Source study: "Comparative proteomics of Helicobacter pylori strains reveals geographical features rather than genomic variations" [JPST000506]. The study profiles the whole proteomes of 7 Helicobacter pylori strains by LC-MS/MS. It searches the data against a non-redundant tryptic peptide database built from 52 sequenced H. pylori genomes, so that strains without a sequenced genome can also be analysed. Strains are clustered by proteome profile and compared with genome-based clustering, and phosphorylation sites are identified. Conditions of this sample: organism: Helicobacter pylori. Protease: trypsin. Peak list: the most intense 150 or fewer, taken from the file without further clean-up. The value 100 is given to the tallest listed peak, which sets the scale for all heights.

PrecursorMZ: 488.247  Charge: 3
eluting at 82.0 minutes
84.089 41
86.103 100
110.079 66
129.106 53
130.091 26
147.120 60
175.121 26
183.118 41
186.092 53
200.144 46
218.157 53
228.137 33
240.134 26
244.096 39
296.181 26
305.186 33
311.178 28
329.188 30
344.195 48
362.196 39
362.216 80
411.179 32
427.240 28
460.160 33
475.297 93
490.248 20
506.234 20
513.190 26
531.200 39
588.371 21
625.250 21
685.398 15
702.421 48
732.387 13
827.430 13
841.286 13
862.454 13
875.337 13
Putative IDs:
  ANESEVMNIIGSAK 0.99
PTMs: none; Theoretical neutral mass: 1461.7133 Da; Intensity explained: 49%; Cleavages seen: 9 of 13; Protein's organism: Helicobacter pylori; Neutral mass: 1461.719 Da; Residues whose order the peaks leave open: A1-N2, E3-E5, V6-M7
Peak annotations: y1-H2O at 129.106, y1-NH3 at 130.091, y1 at 147.120, b2 at 186.092, y2-H2O at 200.144, y2 at 218.157, y3 at 305.186, int. IGSA at 329.188, y4-H2O at 344.195, y4 at 362.196, y5 at 475.297, b5-H2O at 513.190, b5 at 531.200, y6 at 588.371, y7-NH3 at 685.398, y7 at 702.421, b8 at 875.337